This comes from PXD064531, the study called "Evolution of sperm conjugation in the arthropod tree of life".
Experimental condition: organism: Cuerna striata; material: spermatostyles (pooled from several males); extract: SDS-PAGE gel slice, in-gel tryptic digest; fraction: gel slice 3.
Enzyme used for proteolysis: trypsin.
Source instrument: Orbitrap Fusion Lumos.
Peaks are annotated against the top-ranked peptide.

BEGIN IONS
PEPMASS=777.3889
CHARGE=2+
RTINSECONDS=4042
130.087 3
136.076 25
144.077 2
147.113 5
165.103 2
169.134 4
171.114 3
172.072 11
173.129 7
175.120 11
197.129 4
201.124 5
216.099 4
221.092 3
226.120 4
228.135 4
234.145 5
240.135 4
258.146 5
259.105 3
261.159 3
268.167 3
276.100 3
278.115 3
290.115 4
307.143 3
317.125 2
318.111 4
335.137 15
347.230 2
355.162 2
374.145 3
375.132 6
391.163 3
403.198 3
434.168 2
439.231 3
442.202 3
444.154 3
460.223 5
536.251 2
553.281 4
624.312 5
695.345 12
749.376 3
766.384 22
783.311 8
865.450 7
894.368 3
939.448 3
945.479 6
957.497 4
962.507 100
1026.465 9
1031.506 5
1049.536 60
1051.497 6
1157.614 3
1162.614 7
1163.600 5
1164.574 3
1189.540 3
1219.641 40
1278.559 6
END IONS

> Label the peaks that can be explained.
136.076 is imm Y, 144.077 is a2, 169.134 is int. PV-28, 171.114 is int. GL, 172.072 is b2, 173.129 is int. LS-28, 175.120 is y1, 197.129 is int. PV, 201.124 is int. LS, 221.092 is int. GY, 240.135 is int. GLS-18, 258.146 is int. GLS, 268.167 is int. PVA, 278.115 is int. NY, 307.143 is a3, 317.125 is b3-18, 318.111 is b3-17, 335.137 is b3, 374.145 is b4-18, 375.132 is b4-17, 439.231 is y3, 536.251 is y4-17, 553.281 is y4, 624.312 is y5, 695.345 is y6, 766.384 is y7, 865.450 is y8, 945.479 is y9-17, 962.507 is y9, 1049.536 is y10, 1162.614 is y11, 1219.641 is y12

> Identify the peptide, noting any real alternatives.
NGYGLSPVAAANYTR, 99%

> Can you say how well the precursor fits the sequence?
The calculated m/z comes out at 777.3890, for an error of -0.1 ppm.

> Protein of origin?
Proteasome subunit beta (g.15602, A0A1B6GID8, Cuerna arida), residues 73 to 87 (shared; other genes: 1).